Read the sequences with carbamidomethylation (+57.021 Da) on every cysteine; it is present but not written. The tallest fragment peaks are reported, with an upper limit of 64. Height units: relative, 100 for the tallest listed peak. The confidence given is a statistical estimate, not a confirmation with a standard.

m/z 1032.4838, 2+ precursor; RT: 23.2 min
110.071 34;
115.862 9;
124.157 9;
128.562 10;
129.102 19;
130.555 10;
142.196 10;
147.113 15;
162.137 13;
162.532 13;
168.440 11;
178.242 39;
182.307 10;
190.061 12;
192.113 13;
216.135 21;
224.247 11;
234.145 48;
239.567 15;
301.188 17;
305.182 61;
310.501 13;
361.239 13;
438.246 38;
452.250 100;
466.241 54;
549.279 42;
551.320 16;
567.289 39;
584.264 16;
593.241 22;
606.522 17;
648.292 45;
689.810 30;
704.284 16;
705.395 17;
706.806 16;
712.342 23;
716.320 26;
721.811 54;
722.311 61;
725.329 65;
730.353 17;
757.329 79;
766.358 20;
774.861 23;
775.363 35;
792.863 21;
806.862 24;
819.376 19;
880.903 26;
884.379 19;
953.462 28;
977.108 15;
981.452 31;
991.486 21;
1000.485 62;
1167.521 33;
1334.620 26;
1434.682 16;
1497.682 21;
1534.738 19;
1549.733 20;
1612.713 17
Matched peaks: 147.113 y1 +K, 234.145 y2 +S, 305.182 y3 +A, 452.250 y4 +F, 551.320 y5 +V, 1334.620 y13, 1497.682 y14 +Y, 466.241 b5, 567.289 b6 +T, 730.353 b7 +Y, 981.452 b10 +GGH, 1167.521 b12 +GE, 584.264 b12++, 648.292 b13++ +Q, 721.811 b14++ +M(ox), 757.329 b15++ +A, 1612.713 b16 +V, 806.862 b16++, 129.102 y1-H2O, 216.135 y2-H2O, 705.395 y7-CH4SO, 1534.738 y15-CH4SO, 549.279 b6-H2O, 712.342 b7-H2O, 438.246 a5, 953.462 a10, 1000.485 precursor-CH4SO++, 110.071 H immonium, 722.311 b14++ isotope
Assignment: VTGAHTYGGHGEQM(ox)AVFASK
Reliability: 99%
Mods: oxidation on M14; Formula: C89H134N26O29S; Precursor mass error: -0.0 ppm; Cleavages seen: 12 of 19; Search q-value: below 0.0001

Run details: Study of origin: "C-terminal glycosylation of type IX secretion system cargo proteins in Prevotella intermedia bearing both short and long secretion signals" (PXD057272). Sample source (organism): Prevotella intermedia ATCC 25611 = DSM 20706. The sample was digested using trypsin. Mass spectrometer used: Orbitrap Fusion Lumos.